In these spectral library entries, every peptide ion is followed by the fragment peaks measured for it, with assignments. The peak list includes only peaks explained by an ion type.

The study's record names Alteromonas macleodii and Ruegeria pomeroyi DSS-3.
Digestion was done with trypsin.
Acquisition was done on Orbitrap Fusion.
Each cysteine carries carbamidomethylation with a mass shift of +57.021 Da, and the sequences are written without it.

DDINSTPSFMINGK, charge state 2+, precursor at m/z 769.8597
moz=167.081 intensity=3 annotation=internal PS-H2O
moz=184.071 intensity=4 annotation=internal NS-H2O
moz=185.091 intensity=4 annotation=internal PS
moz=201.123 intensity=8 annotation=internal DI-CO
moz=202.082 intensity=13 annotation=internal NS
moz=203.066 intensity=10 annotation=a2
moz=204.134 intensity=16 annotation=y2
moz=228.134 intensity=19 annotation=internal IN
moz=229.119 intensity=5 annotation=internal DI
moz=231.061 intensity=29 annotation=b2
moz=279.118 intensity=4 annotation=internal FM
moz=297.155 intensity=5 annotation=internal INS-H2O
moz=301.150 intensity=11 annotation=y3-NH3
moz=314.149 intensity=11 annotation=internal PSF-H2O
moz=315.164 intensity=3 annotation=internal INS
moz=316.150 intensity=11 annotation=a3
moz=318.177 intensity=44 annotation=y3
moz=326.134 intensity=5 annotation=b3-H2O
moz=332.161 intensity=17 annotation=internal PSF
moz=344.144 intensity=20 annotation=b3
moz=414.235 intensity=4 annotation=y4-NH3
moz=431.261 intensity=26 annotation=y4
moz=447.233 intensity=4 annotation=y8^2
moz=458.188 intensity=8 annotation=b4
moz=463.201 intensity=21 annotation=internal PSFM
moz=527.206 intensity=6 annotation=b5-H2O
moz=562.301 intensity=19 annotation=y5
moz=576.284 intensity=10 annotation=internal PSFMI
moz=690.328 intensity=5 annotation=internal PSFMIN
moz=709.370 intensity=9 annotation=y6
moz=796.401 intensity=8 annotation=y7
moz=875.444 intensity=6 annotation=y8-H2O
moz=876.431 intensity=13 annotation=y8-NH3
moz=893.453 intensity=100 annotation=y8
moz=977.479 intensity=3 annotation=y9-NH3
moz=994.500 intensity=18 annotation=y9
moz=1081.532 intensity=17 annotation=y10
moz=1178.556 intensity=8 annotation=y11-NH3
moz=1195.574 intensity=18 annotation=y11
Confidence in the match: near certain

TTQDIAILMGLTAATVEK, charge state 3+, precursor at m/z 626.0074
moz=157.134 intensity=18 annotation=internal IA-CO
moz=171.113 intensity=18 annotation=internal GL
moz=173.092 intensity=22 annotation=internal TA
moz=175.108 intensity=16 annotation=a2
moz=185.093 intensity=10 annotation=b2-H2O
moz=185.129 intensity=19 annotation=internal IA
moz=187.144 intensity=8 annotation=internal LT-CO
moz=189.069 intensity=9 annotation=internal MG
moz=197.130 intensity=10 annotation=internal LT-H2O
moz=201.124 intensity=30 annotation=internal TV
moz=203.103 intensity=10 annotation=b2
moz=215.140 intensity=10 annotation=internal LT
moz=217.137 intensity=17 annotation=internal LM-CO
moz=229.119 intensity=21 annotation=internal DI
moz=244.094 intensity=19 annotation=internal QD
moz=244.130 intensity=8 annotation=internal TAA
moz=245.133 intensity=8 annotation=internal LM
moz=254.151 intensity=25 annotation=internal GLT-H2O
moz=258.145 intensity=27 annotation=y2-H2O
moz=272.161 intensity=16 annotation=internal GLT
moz=276.156 intensity=22 annotation=y2
moz=300.157 intensity=30 annotation=internal DIA
moz=302.155 intensity=18 annotation=internal LMG
moz=345.141 intensity=23 annotation=internal TQD
moz=357.175 intensity=8 annotation=internal QDI
moz=375.225 intensity=27 annotation=y3
moz=413.241 intensity=17 annotation=internal DIAI
moz=446.191 intensity=27 annotation=b4
moz=476.270 intensity=34 annotation=y4
moz=547.311 intensity=52 annotation=y5
moz=559.276 intensity=15 annotation=b5
moz=612.297 intensity=32 annotation=b6-H2O
moz=618.346 intensity=73 annotation=y6
moz=630.310 intensity=55 annotation=b6
moz=719.393 intensity=100 annotation=y7
moz=725.390 intensity=33 annotation=b7-H2O
moz=743.395 intensity=42 annotation=b7
moz=832.477 intensity=20 annotation=y8
moz=838.473 intensity=8 annotation=b8-H2O
moz=856.477 intensity=19 annotation=b8
moz=871.494 intensity=17 annotation=y9-H2O
moz=889.498 intensity=98 annotation=y9
moz=1002.540 intensity=16 annotation=y10-H2O
moz=1020.533 intensity=38 annotation=y10
Confidence in the match: near certain

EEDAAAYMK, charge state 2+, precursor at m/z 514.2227
moz=159.076 intensity=21 annotation=internal DA-CO
moz=187.071 intensity=20 annotation=internal DA
moz=207.112 intensity=9 annotation=internal AY-CO
moz=214.118 intensity=10 annotation=internal AAA
moz=227.065 intensity=3 annotation=internal ED-H2O
moz=231.097 intensity=41 annotation=a2
moz=235.107 intensity=19 annotation=internal AY
moz=241.081 intensity=79 annotation=b2-H2O
moz=245.076 intensity=4 annotation=internal ED
moz=258.108 intensity=26 annotation=internal DAA
moz=259.090 intensity=8 annotation=b2
moz=260.142 intensity=9 annotation=y2-H2O
moz=261.123 intensity=6 annotation=y2-NH3
moz=267.116 intensity=14 annotation=internal YM-CO
moz=278.153 intensity=78 annotation=y2
moz=295.109 intensity=5 annotation=internal YM
moz=306.144 intensity=30 annotation=internal AAY
moz=329.146 intensity=31 annotation=internal DAAA
moz=356.108 intensity=100 annotation=b3-H2O
moz=377.182 intensity=5 annotation=internal AAAY
moz=427.145 intensity=38 annotation=b4-H2O
moz=437.186 intensity=3 annotation=internal AAYM
moz=441.216 intensity=52 annotation=y3
moz=498.181 intensity=19 annotation=b5-H2O
moz=512.253 intensity=67 annotation=y4
moz=569.219 intensity=4 annotation=b6-H2O
moz=583.289 intensity=71 annotation=y5
moz=654.326 intensity=33 annotation=y6
moz=751.344 intensity=3 annotation=y7-H2O
moz=769.353 intensity=50 annotation=y7
moz=898.400 intensity=5 annotation=y8
Confidence in the match: near certain